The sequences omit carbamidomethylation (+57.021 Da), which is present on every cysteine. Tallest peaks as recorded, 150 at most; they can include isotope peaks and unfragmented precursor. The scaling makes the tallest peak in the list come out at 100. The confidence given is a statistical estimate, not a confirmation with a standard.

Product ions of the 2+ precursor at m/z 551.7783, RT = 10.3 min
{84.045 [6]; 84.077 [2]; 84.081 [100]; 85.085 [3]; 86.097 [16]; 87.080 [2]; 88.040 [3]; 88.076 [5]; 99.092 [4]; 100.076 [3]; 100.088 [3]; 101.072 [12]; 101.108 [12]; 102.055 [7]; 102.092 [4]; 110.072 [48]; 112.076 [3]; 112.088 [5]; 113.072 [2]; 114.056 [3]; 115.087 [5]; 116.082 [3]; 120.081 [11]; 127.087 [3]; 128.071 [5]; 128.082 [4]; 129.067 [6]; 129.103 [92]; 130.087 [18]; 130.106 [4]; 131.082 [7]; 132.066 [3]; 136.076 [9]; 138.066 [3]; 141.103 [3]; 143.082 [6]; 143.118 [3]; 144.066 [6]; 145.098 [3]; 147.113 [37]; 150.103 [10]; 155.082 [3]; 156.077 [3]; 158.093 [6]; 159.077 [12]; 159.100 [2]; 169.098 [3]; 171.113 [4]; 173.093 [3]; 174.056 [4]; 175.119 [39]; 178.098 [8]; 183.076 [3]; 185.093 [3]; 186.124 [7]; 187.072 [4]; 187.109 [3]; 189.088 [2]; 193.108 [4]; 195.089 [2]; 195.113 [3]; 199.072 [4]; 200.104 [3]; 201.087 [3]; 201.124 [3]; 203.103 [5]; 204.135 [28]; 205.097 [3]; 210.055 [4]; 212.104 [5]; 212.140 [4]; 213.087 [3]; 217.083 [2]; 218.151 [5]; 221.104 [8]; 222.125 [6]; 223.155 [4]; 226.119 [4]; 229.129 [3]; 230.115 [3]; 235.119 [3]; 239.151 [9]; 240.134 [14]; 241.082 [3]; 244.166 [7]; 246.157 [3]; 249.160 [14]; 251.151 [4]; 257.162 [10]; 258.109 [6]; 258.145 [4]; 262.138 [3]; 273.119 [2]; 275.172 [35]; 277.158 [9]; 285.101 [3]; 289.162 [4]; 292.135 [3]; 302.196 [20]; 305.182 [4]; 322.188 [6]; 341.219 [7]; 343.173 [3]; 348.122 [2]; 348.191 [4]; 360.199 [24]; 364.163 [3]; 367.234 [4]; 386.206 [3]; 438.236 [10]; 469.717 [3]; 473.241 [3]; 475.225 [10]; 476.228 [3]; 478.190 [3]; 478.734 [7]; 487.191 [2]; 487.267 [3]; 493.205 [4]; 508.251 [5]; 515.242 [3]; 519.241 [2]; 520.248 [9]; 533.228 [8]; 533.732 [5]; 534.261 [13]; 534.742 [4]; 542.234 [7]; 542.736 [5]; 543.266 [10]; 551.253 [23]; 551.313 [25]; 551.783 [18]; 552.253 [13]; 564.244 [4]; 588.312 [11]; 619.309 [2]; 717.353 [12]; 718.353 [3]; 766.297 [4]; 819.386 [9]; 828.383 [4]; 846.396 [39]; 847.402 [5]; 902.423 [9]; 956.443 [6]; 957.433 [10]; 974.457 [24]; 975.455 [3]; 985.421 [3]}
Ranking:
1) KQEEIDNAR	secure, 99%
Mods: none
Chemical formula: C44H75N15O18
Calculated mass: 1101.5415 Da
Explained intensity: 34%
Cleavages seen: 8 of 8
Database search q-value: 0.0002
Residues the ladder does not order: none
What each peak is:
y1 175.119
y2 246.157
y3 360.199
y4 475.225
y5 588.312
y6 717.353
y7 846.396
y8 974.457
b2 257.162
b3 386.206
b4 515.242
y1-NH3 158.093
y2-NH3 229.129
y3-NH3 343.173
y7-H2O 828.383
y8-H2O 956.443
y8-NH3 957.433
b2-H2O 239.151
b2-NH3 240.134
a1 101.108
p-NH3^2 543.266
p^2 551.783
Imm-E-H2O 84.045
Imm-K-NH3 84.081
Imm-L/I 86.097
Imm-D 88.040
Imm-Q 101.072
Imm-E 102.055
Imm-R-NH3 112.088
Imm-K-NH3+i 85.085
y4+i 476.228
y6+i 718.353
y7+i 847.402
y8+i 975.455

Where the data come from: The study covers Caenorhabditis elegans and Homo sapiens. Protease: trypsin. The mass spectrometer used was Q Exactive HF, with HCD as the fragmentation method.